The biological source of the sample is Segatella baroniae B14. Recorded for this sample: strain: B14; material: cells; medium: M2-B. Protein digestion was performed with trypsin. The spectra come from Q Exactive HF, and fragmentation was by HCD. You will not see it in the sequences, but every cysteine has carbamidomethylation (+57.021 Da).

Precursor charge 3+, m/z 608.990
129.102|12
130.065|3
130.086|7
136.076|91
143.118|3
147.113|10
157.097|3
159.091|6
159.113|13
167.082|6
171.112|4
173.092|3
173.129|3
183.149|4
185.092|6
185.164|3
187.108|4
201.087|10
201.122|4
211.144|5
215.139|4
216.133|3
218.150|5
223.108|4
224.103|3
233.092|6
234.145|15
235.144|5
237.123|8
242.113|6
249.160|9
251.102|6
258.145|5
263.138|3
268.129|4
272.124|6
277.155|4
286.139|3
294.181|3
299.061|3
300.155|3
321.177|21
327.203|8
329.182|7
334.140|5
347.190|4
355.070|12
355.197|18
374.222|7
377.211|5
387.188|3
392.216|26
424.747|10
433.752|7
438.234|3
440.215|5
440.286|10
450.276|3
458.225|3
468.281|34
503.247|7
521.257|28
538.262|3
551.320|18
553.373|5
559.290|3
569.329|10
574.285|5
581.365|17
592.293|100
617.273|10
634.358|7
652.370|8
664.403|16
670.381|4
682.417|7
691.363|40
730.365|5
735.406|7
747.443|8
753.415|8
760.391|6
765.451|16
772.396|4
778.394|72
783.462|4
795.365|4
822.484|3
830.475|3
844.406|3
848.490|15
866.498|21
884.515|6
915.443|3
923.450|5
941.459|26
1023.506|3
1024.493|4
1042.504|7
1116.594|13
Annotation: 129.102 -> y1-H2O; 130.086 -> y1-NH3; 136.076 -> immonium Y; 143.118 -> GL-CO internal; 147.113 -> y1; 157.097 -> PS-CO internal; 159.113 -> SV-CO internal; 167.082 -> PS-H2O internal; 171.112 -> GL internal; 173.092 -> AE-CO internal; 183.149 -> a2; 185.092 -> PS internal; 187.108 -> SV internal; 201.087 -> AE internal; 211.144 -> b2; 215.139 -> LT internal; 216.133 -> y2-H2O; 223.108 -> YS-CO internal; 224.103 -> PSG-H2O internal; 233.092 -> YS-H2O internal; 234.145 -> y2; 242.113 -> PSG internal; 251.102 -> YS internal; 258.145 -> SGL internal; 272.124 -> AEA internal; 300.155 -> VAE internal; 321.177 -> y3; 327.203 -> a4; 355.197 -> b4; 387.188 -> SVAE internal; 392.216 -> y4; 440.286 -> a5; 450.276 -> b5-H2O; 468.281 -> b5; 503.247 -> y5-H2O; 521.257 -> y5; 553.373 -> a6; 569.329 -> PSGLLT internal; 574.285 -> y6-H2O; 581.365 -> b6; 592.293 -> y6; 664.403 -> b7-H2O; 682.417 -> b7; 691.363 -> y7; 765.451 -> b8-H2O; 778.394 -> y8; 783.462 -> b8; 866.498 -> b9-H2O; 884.515 -> b9; 923.450 -> y9-H2O; 941.459 -> y9; 1024.493 -> y10-H2O; 1042.504 -> y10; 1116.594 -> b11-H2O
Call: IPSGLLTTTYSVAEASSK [confident, 99%]
Calculated monoisotopic mass: 1823.9517 Da
Explained intensity: 75%
Backbone bonds with an ion: 15 of 17
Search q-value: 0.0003
Source protein: Outer membrane protein (PBR_0606, D8DZK0)
Position in protein: 626-643
Species: Segatella baroniae
Measured neutral mass: 1823.948 Da
Stretches of unproven order: I1-P2, S3-G4